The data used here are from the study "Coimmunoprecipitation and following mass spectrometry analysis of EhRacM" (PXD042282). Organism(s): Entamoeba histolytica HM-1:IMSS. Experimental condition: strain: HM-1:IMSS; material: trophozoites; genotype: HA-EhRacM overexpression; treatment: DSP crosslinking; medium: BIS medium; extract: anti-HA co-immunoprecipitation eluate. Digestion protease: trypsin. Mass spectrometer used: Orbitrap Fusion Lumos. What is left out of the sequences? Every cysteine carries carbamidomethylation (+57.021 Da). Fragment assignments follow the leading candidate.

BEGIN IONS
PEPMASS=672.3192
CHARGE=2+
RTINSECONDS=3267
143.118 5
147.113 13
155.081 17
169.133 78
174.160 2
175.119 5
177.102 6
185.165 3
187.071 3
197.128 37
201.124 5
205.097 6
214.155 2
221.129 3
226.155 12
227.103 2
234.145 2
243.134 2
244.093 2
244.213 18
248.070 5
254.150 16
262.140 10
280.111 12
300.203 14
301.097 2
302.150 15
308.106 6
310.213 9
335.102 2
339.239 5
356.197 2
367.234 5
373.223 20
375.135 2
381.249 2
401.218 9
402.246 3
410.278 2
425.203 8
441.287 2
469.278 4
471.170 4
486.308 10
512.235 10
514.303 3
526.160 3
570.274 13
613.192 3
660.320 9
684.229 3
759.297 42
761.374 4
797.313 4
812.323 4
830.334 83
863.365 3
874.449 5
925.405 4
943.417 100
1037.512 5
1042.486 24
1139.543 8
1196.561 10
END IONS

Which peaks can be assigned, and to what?
y1 147.113
y2 262.140
y3 425.203
y4 512.235
y6 759.297
y7 830.334
y8 943.417
y9 1042.486
y10 1139.543
y10++ 570.274
y11 1196.561
b2 205.097
b3 302.150
b4 401.218
b5 514.303
y7-H2O 812.323
y8-H2O 925.405
a2 177.102
a4 373.223
a5 486.308
int. GP 155.081
int. PV-CO 169.133
int. PV 197.128
int. SC 248.070
int. GPV 254.150
int. PVL 310.213
int. SCS 335.102
int. GPVL 367.234
int. PVLA 381.249
int. CSYD 526.160

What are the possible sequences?
FGPVLASCSYDK, probability 99%
Probable second peptide in the scan: CFYLTPEESAK (2+), giving b2 308.106, b3 471.170, y6 660.320, y8 874.449, y9 1037.512